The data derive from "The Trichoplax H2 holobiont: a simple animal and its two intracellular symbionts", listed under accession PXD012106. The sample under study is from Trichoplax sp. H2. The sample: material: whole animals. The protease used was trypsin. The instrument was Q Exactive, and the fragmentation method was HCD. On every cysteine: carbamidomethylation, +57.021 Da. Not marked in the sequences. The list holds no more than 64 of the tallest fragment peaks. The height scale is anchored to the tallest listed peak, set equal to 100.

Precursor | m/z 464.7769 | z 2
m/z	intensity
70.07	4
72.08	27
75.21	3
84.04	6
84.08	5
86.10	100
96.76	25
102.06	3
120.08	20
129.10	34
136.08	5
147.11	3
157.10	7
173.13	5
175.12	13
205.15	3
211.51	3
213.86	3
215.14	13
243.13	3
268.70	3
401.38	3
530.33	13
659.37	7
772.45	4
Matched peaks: imm(V) (72.08), imm(E-H2O) (84.04), imm(L/I) (86.10), imm(E) (102.06), a2 (129.10), b2 (157.10), y1 (175.12), int(LE-CO) (215.14), int(LE) (243.13), y4 (530.33), y5 (659.37), y6 (772.45)
Proposed sequence: GVLEELLR [very strong]
Molecular formula: C41H73N11O13 | Calculated monoisotopic mass: 927.5389 Da | Explained intensity: 73% | Backbone bonds with an ion: 4 of 7 | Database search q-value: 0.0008 | Protein: Oligomycin sensitivity conferral protein (TRIADDRAFT_63937, B3RXR9) | Observed mass: 927.539 Da | Order not shown by the fragments: G1-V2, E5-L7